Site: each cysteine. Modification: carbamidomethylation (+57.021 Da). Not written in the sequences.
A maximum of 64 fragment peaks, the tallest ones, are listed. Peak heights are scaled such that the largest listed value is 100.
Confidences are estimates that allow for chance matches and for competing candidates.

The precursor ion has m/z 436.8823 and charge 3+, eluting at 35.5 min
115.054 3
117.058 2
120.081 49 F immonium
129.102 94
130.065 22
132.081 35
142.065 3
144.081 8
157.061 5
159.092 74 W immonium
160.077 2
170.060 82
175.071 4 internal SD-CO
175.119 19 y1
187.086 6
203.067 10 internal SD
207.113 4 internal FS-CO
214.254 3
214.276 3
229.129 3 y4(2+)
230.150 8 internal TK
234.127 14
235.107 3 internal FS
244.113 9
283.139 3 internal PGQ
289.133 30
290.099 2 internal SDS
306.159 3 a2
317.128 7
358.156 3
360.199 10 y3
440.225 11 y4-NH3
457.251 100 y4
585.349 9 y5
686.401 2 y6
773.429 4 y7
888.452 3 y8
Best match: WFSDSTKPGQR 0.99
Theoretical neutral mass: 1307.6258 Da; Share of listed intensity explained: 49%; Bonds covered: 7 of 10; Measured neutral mass: 1307.625 Da

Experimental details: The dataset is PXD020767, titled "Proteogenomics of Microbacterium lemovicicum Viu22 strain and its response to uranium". The sample comes from Microbacterium sp. LEw-1055. Recorded for this sample: strain: Viu22. Protease used: trypsin. Spectra from Q Exactive HF.